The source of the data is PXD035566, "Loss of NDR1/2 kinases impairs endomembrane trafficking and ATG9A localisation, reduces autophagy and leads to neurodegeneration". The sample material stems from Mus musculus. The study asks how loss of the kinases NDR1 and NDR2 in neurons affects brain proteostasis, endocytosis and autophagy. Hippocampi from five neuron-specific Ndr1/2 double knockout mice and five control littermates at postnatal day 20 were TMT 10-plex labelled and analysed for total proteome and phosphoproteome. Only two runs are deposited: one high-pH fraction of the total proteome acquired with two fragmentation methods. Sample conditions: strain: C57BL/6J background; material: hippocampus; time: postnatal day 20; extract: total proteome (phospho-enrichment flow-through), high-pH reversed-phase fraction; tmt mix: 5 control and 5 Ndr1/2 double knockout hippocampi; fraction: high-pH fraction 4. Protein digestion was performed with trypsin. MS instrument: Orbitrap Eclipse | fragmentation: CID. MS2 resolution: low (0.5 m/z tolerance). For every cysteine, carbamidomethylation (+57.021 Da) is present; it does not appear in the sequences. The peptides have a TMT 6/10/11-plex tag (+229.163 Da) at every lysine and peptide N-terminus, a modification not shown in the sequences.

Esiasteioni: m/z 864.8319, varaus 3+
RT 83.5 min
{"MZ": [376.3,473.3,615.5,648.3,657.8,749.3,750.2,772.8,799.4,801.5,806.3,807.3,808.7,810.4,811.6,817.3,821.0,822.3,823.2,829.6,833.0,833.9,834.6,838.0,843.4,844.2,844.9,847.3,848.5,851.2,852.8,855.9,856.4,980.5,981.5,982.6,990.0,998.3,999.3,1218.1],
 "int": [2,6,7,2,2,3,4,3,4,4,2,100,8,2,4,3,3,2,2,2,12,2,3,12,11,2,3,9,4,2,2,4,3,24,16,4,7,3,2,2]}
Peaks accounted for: y2 473.3 | b4 615.5 | b10^2 749.3 | b11^2 807.3 | b12-NH3^2 847.3 | y7 980.5 | y7 iso1 981.5 | y14^2 990.0
Candidate peptides:
#1 GSLQPPESKDDPPVTLPK | fairly confident
Mods: only the fixed ones
Molecular formula: C108[13C]12H197N24[15N]3O35
Mass error: -1.6 ppm
Share of listed intensity explained: 59%
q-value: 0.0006
Stretches of unproven order: G1-Q4, P5-D10, P12-L16, P17-K18